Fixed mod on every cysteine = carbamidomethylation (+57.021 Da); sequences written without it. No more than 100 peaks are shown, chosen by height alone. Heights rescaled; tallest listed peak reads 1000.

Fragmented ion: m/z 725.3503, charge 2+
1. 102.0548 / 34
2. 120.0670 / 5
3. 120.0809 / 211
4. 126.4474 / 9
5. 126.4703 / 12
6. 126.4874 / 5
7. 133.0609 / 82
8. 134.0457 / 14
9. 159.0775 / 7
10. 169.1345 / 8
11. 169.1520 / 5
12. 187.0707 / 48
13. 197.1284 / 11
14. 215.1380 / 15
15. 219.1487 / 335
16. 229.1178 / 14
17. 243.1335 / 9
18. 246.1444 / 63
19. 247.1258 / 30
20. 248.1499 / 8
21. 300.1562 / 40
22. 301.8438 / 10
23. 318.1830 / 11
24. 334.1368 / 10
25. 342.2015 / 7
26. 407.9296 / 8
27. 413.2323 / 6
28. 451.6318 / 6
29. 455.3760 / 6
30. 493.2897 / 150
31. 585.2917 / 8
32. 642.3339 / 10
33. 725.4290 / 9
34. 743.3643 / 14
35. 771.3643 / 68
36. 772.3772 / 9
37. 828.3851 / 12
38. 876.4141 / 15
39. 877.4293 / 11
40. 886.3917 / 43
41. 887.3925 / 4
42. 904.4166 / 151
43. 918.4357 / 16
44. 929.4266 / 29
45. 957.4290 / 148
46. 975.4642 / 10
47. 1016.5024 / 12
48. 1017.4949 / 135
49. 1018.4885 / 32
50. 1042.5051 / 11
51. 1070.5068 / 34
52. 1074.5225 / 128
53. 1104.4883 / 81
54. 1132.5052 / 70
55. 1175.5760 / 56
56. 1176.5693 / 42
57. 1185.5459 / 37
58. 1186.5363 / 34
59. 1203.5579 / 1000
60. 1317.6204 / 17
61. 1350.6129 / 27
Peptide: VFADGREELGEIN isolated at M+1
Conf.: unlikely
Could also be: VFADGREELGEIN[Deamidated] (unlikely)
Matched peaks, assuming the first:
Imm-E	102.0548
Imm-F	120.0809
y1	133.0609
internal-AD-28	159.0775
internal-AD	187.0707
internal-EL-28	215.1380
a2	219.1487
y2-17	229.1178
internal-EL	243.1335
y2	246.1444
internal-ELG	300.1562
b3	318.1830
b8	904.4166
y9	1016.5024
b9	1017.4949
b10	1074.5225
a11	1175.5760
a11 isotope	1176.5693
b11-18	1185.5459
b11	1203.5579

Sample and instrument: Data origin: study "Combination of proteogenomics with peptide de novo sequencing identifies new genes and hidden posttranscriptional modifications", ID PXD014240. Sample from Sordaria macrospora. Experimental condition: strain: R19027 (wild type); genotype: wild type; genome: PRJNA391581; material: mycelium; time: 7 days; medium: BMM liquid medium; method: trypsin digestion, pH 8. Proteins were subjected to digestion with trypsin.